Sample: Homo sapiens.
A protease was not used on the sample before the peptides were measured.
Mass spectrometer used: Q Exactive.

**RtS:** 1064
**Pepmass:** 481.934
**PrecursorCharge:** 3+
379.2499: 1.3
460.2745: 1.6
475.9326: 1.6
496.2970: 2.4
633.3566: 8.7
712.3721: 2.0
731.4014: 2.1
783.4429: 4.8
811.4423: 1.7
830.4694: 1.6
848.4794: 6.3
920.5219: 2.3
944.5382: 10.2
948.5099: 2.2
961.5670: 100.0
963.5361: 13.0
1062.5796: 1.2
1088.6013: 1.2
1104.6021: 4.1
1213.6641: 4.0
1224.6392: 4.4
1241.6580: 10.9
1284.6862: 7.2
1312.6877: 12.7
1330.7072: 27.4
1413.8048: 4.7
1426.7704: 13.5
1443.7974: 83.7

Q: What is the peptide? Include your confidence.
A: SPRKENVHRHAL (0.99)

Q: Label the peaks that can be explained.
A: 475.9326 = precursor-H2O(3+) | 496.2970 = y4 | 633.3566 = y5 | 712.3721 = b6 | 783.4429 = a7 | 811.4423 = b7 | 948.5099 = b8 | 1104.6021 = b9 | 1213.6641 = a10 | 1224.6392 = b10-NH3 | 1241.6580 = b10 | 1312.6877 = b11 | 1443.7974 = precursor

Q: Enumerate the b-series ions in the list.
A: b6, b7, b8, b9, b10 and b11.

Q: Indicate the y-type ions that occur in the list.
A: y4 and y5.

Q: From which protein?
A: Negative elongation factor B (NELFB, Q8WX92), residues 494 to 505.

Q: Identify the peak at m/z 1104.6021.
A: m/z 1104.6021 is b9: the first 9 residues (SPRKENVHR), charge 1+.